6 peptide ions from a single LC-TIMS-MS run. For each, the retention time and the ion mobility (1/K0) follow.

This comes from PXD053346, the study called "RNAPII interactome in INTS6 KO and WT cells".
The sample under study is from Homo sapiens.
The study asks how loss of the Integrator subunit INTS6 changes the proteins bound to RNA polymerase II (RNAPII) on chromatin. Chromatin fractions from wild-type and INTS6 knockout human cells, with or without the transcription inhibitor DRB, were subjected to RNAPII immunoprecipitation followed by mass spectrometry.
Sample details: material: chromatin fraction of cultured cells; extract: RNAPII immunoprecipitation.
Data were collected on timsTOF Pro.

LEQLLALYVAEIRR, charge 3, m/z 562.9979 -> 1/K0 0.849, RT 38.7 min
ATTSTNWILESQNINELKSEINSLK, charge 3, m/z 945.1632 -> 1/K0 1.099, RT 39.6 min
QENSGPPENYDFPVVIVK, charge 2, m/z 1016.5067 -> 1/K0 1.147, RT 33.1 min
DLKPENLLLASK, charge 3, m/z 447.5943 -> 1/K0 0.748, RT 27.4 min
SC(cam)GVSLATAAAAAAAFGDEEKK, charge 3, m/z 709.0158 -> 1/K0 1.010, RT 32.7 min
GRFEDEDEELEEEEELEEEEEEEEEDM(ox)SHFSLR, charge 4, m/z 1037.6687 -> 1/K0 1.068, RT 30.1 min